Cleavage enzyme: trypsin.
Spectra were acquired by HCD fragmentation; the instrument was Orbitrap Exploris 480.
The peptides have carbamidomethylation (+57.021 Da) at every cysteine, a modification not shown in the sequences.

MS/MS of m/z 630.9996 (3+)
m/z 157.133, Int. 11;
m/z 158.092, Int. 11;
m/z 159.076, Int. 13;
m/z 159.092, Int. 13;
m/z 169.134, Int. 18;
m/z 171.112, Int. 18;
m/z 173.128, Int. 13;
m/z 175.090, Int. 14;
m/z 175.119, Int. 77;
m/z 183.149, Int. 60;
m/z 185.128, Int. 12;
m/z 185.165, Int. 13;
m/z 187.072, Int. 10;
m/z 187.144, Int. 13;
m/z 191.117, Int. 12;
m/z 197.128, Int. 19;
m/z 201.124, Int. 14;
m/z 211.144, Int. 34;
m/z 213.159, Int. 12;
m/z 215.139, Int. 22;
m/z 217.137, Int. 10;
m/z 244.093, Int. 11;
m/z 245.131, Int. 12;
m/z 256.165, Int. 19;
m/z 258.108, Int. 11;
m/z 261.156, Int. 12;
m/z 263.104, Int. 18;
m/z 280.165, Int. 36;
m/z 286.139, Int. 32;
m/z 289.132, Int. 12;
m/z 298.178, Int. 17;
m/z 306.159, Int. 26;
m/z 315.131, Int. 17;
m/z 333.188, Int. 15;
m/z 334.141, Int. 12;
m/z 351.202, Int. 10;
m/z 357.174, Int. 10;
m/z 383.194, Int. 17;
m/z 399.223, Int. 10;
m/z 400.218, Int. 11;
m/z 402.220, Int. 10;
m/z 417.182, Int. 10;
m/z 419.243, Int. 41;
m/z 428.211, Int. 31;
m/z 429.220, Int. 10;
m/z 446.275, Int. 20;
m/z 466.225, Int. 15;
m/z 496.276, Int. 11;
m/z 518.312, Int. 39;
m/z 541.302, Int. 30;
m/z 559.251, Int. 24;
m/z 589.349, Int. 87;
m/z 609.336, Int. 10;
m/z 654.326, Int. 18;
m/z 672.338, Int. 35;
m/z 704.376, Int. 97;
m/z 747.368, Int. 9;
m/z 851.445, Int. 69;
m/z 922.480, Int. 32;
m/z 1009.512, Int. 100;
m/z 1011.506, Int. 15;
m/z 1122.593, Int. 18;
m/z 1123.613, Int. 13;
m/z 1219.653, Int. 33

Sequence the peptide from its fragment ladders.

In neutral form, the 3+ precursor at m/z 630.9996 has a mass of 1889.977 Da.

y ions: C-terminus first, starting mass water plus a proton (19.018):
y1 175.119: +156.101 = R
y2 306.159: +131.040 = M
y3 419.243: +113.084 = L/I
y4 518.312: +99.069 = V
y5 589.349: +71.037 = A
y6 704.376: +115.027 = D
y7 851.445: +147.069 = F
y8 922.480: +71.035 = A
y9 1009.512: +87.032 = S
y10 1122.593: +113.081 = L/I
y11 1219.653: +97.060 = P
Going from the last y ion to the whole peptide (MH+): 671.33 = a gap (residues unknown)

From a start of one proton (1.007), the b ions read from the N-terminal end:
b2 171.112: +170.105 = a gap consistent with A + V, or G + L/I
b3 286.139: +115.027 = D
b4 357.174: +71.035 = A
b5 428.211: +71.037 = A
b6 541.302: +113.091 = L/I
b7 672.338: +131.036 = M

Putting the steps together: {170.105}DAALMPLSAFDAVLMR. This is not a full sequence. Any L could be I.

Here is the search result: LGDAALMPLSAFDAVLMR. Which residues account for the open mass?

Gap 170.105 -> LG (170.106)
The whole peptide comes to 1889.974 Da, against 1889.977 measured.

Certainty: high, 99%
Peak identities: 157.133 internal-AL-CO | 158.092 y(1)-NH3 | 159.076 internal-SA | 171.112 b(2) | 173.128 internal-LS-CO | 175.119 y(1) | 183.149 internal-PL-CO | 185.128 internal-AL | 185.165 internal-VL-CO | 187.072 internal-DA | 201.124 internal-LS | 211.144 internal-PL | 213.159 internal-VL | 217.137 internal-LM-CO | 244.093 internal-GDA | 245.131 internal-LM | 256.165 internal-AAL | 258.108 internal-DAA | 263.104 internal-FD | 280.165 internal-PLS-H2O | 286.139 b(3) | 289.132 y(2)-NH3 | 298.178 internal-PLS | 306.159 y(2) | 315.131 internal-GDAA | 334.141 internal-AFD | 357.174 b(4) | 399.223 internal-DAVL | 400.218 a(5) | 402.220 y(3)-NH3 | 419.243 y(3) | 428.211 b(5) | 429.220 internal-MPLS | 518.312 y(4) | 541.302 b(6) | 589.349 y(5) | 654.326 b(7)-H2O | 672.338 b(7) | 704.376 y(6) | 851.445 y(7) | 922.480 y(8) | 1009.512 y(9) | 1122.593 y(10) | 1219.653 y(11)